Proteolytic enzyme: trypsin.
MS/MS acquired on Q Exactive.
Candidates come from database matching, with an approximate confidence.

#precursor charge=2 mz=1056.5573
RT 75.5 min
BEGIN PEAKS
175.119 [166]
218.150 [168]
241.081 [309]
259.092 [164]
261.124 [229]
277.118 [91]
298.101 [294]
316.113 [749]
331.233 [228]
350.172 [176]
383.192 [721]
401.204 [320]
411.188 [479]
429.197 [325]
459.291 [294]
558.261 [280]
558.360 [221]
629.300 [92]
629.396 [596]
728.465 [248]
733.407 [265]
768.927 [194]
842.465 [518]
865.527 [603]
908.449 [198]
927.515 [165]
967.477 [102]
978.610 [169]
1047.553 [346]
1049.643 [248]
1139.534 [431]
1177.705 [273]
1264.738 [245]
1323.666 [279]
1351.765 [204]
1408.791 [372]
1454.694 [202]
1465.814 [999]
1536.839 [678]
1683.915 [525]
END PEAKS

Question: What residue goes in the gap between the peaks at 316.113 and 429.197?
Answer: gap=113.084; residue=leucine or isoleucine (L/I); residue mass=113.084

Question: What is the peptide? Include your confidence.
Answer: {"EEGIFAGGSSGAAIHVAVQLAK": 0.99}

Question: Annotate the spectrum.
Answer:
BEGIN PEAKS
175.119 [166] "?"
218.150 [168] "y(2)"
241.081 [309] "b(2)-H2O"
259.092 [164] "b(2)"
261.124 [229] "?"
277.118 [91] "?"
298.101 [294] "b(3)-H2O"
316.113 [749] "b(3)"
331.233 [228] "y(3)"
350.172 [176] "?"
383.192 [721] "?"
401.204 [320] "a(4)"
411.188 [479] "b(4)-H2O"
429.197 [325] "b(4)"
459.291 [294] "y(4)"
558.261 [280] "b(5)-H2O"
558.360 [221] "y(5)"
629.300 [92] "?"
629.396 [596] "y(6)"
728.465 [248] "y(7)"
733.407 [265] "y(16)++"
768.927 [194] "y(17)++"
842.465 [518] "y(18)++"
865.527 [603] "y(8)"
908.449 [198] "?"
927.515 [165] "y(20)++"
967.477 [102] "?"
978.610 [169] "y(9)"
1047.553 [346] "prec-H2O++"
1049.643 [248] "y(10)"
1139.534 [431] "?"
1177.705 [273] "y(12)"
1264.738 [245] "y(13)"
1323.666 [279] "?"
1351.765 [204] "y(14)"
1408.791 [372] "y(15)"
1454.694 [202] "?"
1465.814 [999] "y(16)"
1536.839 [678] "y(17)"
1683.915 [525] "y(18)"
END PEAKS

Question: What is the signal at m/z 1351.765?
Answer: The peak at m/z 1351.765 is the ion y(14), which here means the last 14 residues (SSGAAIHVAVQLAK), charge 1+.

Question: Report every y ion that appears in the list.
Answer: y2, y3, y4, y5, y6, y7, y8, y9, y10, y12, y13, y14, y15, y16, y17, y18 and y20.

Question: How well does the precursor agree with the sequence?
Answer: The calculated value is m/z 1056.5578, and the resulting error is -0.5 ppm.

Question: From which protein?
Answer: Cystathionine beta-synthase (MXAN_2041, Q1DAQ3), residues 267 to 288.